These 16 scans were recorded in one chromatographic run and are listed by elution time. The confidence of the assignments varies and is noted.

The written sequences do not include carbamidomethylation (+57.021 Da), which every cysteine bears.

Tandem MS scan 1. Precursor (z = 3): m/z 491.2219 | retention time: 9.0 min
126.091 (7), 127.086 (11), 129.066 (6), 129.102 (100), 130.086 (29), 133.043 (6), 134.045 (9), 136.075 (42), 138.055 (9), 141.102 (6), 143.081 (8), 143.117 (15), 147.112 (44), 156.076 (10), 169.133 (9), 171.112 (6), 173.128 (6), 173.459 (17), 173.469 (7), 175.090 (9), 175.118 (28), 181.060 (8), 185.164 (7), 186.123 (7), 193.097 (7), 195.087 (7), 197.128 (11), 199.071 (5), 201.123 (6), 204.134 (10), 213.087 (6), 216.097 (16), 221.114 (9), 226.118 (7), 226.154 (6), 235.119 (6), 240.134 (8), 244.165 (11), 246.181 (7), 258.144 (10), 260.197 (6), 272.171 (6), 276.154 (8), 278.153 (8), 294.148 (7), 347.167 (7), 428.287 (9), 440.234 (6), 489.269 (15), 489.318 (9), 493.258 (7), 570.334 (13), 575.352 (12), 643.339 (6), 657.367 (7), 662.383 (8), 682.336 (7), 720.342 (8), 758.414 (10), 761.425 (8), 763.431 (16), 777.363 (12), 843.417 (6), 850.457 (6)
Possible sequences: unidentified
Neutral mass: 1470.644 Da

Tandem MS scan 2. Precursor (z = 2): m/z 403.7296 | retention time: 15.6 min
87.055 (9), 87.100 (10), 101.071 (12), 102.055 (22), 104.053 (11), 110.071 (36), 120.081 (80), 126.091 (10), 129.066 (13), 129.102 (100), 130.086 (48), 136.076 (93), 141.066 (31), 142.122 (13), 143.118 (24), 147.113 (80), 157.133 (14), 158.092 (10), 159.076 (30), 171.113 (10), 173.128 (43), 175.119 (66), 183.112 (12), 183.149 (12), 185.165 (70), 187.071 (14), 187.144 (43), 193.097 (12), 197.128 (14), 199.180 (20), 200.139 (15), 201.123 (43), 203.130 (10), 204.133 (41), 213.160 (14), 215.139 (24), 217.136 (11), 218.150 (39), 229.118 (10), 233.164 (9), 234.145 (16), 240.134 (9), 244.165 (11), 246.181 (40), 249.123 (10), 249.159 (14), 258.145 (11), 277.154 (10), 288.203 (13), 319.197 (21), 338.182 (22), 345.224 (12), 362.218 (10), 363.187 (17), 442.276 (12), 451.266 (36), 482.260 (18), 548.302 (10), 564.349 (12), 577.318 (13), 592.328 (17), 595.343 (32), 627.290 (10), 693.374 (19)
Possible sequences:
  AGNILYR (confidence 70%)
  something unlisted (confidence 30%)
Neutral mass: 805.445 Da
Fragment matches: N immonium 87.055; a2 101.071; b2 129.066; Y immonium 136.076; y1-NH3 158.092; y1 175.119; y2 338.182; y3 451.266; y4 564.349

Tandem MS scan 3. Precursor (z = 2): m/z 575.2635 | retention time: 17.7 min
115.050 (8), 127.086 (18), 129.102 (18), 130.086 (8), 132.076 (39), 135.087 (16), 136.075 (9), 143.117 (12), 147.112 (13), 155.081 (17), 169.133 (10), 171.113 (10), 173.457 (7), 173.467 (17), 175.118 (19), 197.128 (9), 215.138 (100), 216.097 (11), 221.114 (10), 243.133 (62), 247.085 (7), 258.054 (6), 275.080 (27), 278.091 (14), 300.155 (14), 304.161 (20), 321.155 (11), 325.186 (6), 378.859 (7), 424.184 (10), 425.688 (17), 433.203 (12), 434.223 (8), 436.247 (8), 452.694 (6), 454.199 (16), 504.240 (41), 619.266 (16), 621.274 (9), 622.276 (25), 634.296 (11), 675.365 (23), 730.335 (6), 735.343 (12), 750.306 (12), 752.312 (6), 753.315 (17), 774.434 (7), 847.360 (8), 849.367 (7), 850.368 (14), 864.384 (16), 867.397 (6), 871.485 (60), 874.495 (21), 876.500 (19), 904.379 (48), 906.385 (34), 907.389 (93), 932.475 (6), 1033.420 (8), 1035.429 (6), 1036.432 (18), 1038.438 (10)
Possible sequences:
  ELGQMSAEER (confidence 70%)
  something unlisted (confidence 30%)
Neutral mass: 1148.512 Da
Fragment matches: y1 175.118; a2 215.138; b2 243.133; b3 300.155; y2 304.161; y7^2 425.688; y3 433.203; y8^2 454.199; y4 504.240; y7 850.368; y8 907.389

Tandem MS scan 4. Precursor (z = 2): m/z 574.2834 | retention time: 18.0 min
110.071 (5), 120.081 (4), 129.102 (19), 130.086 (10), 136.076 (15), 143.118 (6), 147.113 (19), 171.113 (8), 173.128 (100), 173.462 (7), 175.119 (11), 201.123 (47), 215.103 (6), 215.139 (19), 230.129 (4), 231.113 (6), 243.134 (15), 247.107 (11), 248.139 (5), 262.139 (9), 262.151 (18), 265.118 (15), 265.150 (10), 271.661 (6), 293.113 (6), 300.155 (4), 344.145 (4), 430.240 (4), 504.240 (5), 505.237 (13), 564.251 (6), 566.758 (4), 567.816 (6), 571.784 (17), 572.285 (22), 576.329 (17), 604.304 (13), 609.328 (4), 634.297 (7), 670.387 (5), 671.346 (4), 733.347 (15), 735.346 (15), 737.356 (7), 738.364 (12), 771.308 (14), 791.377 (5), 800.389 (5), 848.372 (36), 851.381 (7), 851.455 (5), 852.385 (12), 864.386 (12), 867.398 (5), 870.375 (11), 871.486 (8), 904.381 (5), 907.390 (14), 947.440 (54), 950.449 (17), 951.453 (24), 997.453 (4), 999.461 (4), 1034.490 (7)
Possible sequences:
  TVVDEVQDSR (confidence 99%)
Bonds covered: 7 of 9
Neutral mass: 1146.552 Da
Order taken from the database: T1-V2, Q7-D8
Fragment matches: a2 173.128; y1 175.119; b2 201.123; y2 262.151; VDE internal 344.145; y4 505.237; y5 604.304; y6 733.347; y7 848.372; y8 947.440

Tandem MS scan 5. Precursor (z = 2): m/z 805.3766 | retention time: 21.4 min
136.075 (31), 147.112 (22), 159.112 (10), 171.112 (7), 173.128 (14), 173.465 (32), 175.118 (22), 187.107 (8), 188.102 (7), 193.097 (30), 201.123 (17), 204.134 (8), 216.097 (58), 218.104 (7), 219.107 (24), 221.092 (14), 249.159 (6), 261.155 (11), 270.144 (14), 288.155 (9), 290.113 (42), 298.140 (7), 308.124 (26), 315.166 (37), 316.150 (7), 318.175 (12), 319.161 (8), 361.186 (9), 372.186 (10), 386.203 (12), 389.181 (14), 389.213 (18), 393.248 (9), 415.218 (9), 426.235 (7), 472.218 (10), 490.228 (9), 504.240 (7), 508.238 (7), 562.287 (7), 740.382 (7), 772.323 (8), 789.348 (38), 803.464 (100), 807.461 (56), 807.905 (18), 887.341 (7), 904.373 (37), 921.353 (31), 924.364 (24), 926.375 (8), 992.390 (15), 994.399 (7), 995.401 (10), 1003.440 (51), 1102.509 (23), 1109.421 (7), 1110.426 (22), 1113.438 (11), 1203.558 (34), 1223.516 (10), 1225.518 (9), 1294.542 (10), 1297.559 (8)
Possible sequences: no reliable match
Neutral mass: 1608.739 Da

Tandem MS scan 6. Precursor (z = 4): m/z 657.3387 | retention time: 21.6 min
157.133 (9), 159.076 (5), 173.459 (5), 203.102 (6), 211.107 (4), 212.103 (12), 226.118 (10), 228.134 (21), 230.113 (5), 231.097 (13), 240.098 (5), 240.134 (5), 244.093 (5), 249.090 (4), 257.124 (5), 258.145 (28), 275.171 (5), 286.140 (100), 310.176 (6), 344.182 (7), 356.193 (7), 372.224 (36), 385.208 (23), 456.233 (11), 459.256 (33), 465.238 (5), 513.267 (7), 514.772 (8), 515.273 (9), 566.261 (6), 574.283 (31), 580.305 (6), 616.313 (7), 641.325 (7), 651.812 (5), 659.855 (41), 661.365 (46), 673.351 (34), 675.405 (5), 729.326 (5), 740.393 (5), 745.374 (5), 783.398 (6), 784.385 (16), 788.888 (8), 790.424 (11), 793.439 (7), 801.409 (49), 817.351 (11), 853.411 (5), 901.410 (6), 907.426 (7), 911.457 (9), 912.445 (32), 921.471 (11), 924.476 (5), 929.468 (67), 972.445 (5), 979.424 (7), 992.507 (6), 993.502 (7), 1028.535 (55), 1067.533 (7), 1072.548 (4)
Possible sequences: not identified
Neutral mass: 2625.326 Da
Part of the spectrum fits: DGIVQQVDSPQK (2+, m/z 657.34): y2 275.171; b3 286.140; y3 372.224; b4 385.208; y4 459.256; b5 513.267; y5 574.283; b6 641.325; y6 673.351; b7 740.393; y7 801.409; y8 929.468; y9 1028.535

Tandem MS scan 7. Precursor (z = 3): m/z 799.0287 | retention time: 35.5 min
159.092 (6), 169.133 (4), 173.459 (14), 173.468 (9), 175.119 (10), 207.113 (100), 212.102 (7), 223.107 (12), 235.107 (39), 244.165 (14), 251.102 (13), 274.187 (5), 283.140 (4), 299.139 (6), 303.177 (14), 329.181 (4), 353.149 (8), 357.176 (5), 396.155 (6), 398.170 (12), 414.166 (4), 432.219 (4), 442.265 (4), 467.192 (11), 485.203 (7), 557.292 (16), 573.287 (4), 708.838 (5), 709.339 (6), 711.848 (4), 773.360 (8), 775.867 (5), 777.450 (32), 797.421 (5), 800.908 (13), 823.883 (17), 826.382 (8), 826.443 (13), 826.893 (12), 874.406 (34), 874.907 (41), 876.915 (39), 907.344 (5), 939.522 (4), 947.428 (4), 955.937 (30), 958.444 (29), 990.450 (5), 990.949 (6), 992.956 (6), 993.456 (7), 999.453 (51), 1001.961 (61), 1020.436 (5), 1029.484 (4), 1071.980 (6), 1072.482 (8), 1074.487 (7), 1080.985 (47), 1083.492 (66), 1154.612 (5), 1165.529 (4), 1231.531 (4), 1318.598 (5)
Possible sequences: not identified
Neutral mass: 2394.064 Da

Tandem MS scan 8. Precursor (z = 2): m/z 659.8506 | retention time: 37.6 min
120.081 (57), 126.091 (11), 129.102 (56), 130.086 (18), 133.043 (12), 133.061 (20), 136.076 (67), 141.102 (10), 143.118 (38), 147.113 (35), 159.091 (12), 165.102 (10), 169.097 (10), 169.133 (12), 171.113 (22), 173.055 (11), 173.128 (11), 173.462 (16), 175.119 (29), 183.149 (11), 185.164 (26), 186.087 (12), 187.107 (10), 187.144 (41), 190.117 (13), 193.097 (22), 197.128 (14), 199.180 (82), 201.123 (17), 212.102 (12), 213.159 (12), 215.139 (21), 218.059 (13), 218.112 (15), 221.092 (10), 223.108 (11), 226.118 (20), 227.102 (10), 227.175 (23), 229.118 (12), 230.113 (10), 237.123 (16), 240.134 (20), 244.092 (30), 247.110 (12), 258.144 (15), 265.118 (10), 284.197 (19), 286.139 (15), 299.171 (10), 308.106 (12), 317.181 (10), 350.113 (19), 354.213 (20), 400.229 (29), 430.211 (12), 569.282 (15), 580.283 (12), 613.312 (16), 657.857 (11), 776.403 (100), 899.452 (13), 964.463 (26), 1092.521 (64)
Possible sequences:
  IIGAGMPVGAYGGR (confidence 80%)
  something unlisted (confidence 20%)
Neutral mass: 1317.687 Da
Fragment matches: Y immonium 136.076; y1 175.119; GAG internal 186.087; a2 199.180; b2 227.175; b3 284.197; IGAG internal 299.171; y6 580.283; y8 776.403; y10 964.463; y12 1092.521

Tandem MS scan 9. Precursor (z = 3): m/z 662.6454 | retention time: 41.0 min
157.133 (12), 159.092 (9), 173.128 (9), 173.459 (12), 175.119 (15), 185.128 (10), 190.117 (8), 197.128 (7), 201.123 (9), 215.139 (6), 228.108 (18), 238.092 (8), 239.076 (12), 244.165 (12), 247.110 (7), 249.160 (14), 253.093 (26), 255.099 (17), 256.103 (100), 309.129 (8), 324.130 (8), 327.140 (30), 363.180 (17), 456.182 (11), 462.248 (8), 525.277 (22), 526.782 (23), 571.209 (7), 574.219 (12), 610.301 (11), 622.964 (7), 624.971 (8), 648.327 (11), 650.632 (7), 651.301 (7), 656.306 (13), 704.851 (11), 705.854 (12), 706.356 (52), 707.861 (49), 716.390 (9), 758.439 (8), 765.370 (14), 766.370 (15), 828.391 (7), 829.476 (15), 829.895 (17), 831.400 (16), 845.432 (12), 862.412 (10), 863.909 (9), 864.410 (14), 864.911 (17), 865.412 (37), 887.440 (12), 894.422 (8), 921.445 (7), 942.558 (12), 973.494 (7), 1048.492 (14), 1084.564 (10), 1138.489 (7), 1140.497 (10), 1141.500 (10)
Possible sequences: no confident match
Neutral mass: 1984.914 Da

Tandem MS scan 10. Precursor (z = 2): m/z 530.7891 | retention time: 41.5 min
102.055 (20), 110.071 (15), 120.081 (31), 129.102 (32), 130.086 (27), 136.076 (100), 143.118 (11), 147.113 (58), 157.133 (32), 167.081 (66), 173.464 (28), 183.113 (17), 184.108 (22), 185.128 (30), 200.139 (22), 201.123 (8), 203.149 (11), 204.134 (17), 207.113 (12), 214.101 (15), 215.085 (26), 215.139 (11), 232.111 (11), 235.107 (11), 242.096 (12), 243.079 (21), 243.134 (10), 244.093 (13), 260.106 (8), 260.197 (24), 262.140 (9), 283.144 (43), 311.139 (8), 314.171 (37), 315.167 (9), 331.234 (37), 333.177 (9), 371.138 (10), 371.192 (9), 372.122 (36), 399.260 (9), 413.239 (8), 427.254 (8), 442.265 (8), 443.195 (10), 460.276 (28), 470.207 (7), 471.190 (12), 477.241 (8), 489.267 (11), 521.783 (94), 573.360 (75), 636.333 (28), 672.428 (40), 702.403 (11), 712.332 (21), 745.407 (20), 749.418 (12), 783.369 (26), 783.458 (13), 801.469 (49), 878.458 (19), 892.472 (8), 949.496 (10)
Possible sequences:
  QMEIAEVLK (confidence 60%)
  VCVVEVDIK (confidence 10%)
  something unlisted (confidence 30%)
Neutral mass: 1059.564 Da
Fragment matches, assuming the first: E immonium 102.055; y1-H2O 129.102; y1-NH3 130.086; y1 147.113; a2 232.111; b2-H2O 242.096; b2-NH3 243.079; b2 260.106; y2 260.197; EIA internal 314.171; b3-H2O 371.138; b3-NH3 372.122; IAEV internal 413.239; prec-H2O^2 521.783; y6 672.428; b7-H2O 783.369; y7-H2O 783.458; y7 801.469

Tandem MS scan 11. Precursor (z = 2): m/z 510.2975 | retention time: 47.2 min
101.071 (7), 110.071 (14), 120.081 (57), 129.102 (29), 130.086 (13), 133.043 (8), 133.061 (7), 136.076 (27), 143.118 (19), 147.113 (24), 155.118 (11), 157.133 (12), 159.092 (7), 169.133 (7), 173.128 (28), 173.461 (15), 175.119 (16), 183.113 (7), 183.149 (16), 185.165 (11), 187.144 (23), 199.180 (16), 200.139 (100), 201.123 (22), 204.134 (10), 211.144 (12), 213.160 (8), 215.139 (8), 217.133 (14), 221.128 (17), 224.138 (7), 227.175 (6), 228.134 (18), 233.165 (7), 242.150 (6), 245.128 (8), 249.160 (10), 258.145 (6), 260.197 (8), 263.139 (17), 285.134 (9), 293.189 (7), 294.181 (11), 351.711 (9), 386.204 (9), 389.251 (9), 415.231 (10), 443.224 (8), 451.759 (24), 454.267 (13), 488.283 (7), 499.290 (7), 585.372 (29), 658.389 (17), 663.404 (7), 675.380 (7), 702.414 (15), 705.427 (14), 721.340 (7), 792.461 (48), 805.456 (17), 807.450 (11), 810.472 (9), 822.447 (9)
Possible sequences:
  TVGLFLQGGK (confidence 40%)
  something unlisted (confidence 60%)
Neutral mass: 1018.580 Da
Fragment matches: Q immonium 101.071; F immonium 120.081; y1-H2O 129.102; y1-NH3 130.086; y1 147.113; a2 173.128; b2-H2O 183.113; b2 201.123; y2 204.134; b3 258.145

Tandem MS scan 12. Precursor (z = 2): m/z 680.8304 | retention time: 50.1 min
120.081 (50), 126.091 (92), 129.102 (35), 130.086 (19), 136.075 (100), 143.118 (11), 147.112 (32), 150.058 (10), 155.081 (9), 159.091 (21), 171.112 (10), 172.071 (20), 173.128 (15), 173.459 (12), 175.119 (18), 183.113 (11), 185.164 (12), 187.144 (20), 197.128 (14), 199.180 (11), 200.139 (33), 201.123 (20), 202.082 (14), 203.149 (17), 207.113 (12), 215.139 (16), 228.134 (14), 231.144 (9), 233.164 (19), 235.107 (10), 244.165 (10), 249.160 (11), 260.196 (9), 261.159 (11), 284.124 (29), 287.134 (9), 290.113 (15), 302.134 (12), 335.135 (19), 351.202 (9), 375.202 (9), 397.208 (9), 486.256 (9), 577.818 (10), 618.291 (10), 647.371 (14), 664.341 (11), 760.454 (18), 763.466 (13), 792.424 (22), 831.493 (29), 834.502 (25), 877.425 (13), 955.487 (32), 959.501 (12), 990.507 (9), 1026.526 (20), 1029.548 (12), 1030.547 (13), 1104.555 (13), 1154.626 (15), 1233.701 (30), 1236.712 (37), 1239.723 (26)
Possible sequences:
  GNYAYLDNFGVK (confidence 90%)
Bonds covered: 5 of 11
Neutral mass: 1359.646 Da
Order taken from the database: G1-N2, L6-V11
Fragment matches: F immonium 120.081; y1-H2O 129.102; y1-NH3 130.086; Y immonium 136.075; y1 147.112; b2 172.071; b3 335.135; y7 792.424; y8 955.487; y9 1026.526

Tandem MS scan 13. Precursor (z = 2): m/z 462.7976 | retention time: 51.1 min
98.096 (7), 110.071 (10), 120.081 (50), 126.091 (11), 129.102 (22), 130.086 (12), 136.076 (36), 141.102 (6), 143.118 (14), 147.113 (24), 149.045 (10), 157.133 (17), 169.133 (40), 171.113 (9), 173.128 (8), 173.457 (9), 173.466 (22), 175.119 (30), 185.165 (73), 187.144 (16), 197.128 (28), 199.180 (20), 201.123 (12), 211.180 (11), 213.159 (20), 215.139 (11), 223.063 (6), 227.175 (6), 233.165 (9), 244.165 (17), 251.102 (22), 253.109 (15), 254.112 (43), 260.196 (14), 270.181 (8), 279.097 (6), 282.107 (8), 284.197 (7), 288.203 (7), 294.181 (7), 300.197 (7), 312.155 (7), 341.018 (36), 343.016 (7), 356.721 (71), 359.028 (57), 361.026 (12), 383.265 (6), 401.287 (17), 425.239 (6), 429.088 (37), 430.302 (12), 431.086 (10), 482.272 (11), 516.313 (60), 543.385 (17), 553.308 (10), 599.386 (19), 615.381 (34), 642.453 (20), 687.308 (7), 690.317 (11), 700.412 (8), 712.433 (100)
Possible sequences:
  VLPVDILR (confidence 95%)
Bonds covered: 6 of 7
Neutral mass: 923.581 Da
Order taken from the database: V1-L2
Fragment matches: y1 175.119; a2 185.165; b2 213.159; y2 288.203; PVD internal 312.155; y6^2 356.721; y3 401.287; LPVD internal 425.239; y4 516.313; y5 615.381; y6 712.433

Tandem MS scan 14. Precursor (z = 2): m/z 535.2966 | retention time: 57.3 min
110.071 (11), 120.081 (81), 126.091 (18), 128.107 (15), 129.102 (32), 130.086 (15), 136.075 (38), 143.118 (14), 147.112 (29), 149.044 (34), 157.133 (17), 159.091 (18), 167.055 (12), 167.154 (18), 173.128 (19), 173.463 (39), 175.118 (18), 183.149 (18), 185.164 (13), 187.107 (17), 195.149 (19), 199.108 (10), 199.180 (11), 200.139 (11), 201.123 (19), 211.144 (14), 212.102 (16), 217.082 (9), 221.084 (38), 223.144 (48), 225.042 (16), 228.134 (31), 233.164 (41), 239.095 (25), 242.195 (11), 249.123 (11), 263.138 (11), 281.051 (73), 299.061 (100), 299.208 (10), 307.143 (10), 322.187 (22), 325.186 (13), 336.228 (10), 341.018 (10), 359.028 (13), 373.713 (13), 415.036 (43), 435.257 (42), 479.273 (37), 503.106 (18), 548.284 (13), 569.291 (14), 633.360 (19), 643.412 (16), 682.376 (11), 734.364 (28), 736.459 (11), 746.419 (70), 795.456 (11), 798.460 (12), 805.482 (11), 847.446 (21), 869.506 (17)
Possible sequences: no confident match
Neutral mass: 1068.579 Da

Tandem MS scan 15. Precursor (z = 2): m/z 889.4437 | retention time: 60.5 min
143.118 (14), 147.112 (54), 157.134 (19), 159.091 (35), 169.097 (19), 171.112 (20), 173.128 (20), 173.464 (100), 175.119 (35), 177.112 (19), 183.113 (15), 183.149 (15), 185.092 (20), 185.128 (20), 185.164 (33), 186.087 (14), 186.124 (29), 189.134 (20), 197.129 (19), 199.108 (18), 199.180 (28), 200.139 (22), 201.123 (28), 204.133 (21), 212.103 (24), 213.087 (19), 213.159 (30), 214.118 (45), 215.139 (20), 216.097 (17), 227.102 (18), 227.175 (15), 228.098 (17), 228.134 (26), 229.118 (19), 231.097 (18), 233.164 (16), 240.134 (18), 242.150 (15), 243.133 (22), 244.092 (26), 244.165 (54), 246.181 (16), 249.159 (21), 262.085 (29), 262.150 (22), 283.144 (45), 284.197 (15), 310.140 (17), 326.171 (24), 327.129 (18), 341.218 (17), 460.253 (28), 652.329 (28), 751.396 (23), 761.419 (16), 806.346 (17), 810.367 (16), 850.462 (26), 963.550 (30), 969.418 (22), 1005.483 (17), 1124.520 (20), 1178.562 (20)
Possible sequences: unassigned
Neutral mass: 1776.873 Da

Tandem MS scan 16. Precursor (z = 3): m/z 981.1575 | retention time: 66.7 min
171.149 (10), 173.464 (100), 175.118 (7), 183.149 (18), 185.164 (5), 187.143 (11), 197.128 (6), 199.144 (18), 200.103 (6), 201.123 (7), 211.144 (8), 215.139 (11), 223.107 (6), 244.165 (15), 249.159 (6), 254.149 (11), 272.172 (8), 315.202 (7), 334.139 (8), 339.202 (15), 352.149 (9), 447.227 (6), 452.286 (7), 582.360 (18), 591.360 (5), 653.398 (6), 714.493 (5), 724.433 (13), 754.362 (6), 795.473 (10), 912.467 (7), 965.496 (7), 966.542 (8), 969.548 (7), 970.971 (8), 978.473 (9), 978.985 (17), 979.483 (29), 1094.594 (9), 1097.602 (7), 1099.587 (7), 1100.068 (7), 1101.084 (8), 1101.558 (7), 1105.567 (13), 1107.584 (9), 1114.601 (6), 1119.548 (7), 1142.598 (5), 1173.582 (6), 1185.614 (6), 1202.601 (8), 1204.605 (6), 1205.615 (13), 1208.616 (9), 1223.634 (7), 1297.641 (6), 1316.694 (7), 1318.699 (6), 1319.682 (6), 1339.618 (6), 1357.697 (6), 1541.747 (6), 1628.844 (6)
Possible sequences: none found
Neutral mass: 2940.451 Da

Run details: The peptides come from proteins digested with trypsin. Acquired on Orbitrap Fusion with HCD.